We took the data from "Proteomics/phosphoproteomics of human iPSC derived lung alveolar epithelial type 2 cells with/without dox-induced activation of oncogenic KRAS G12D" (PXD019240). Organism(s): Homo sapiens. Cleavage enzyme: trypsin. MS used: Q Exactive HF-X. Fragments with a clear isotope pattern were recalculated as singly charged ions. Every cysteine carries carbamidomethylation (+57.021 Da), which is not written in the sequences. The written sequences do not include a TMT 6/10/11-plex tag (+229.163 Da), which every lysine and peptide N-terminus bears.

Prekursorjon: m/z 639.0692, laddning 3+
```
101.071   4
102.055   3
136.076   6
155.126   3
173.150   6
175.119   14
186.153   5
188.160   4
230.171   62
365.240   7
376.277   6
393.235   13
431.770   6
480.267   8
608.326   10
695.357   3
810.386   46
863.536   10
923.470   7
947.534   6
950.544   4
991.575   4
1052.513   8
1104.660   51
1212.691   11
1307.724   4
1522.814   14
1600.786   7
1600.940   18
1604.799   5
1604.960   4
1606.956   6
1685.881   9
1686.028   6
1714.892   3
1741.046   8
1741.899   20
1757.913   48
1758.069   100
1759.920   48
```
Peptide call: NKGNKYFK (60%)
Observed mass: 1914.186 Da
Matched peaks: 136.076 imm(Y), 230.171 whole tag, 376.277 y1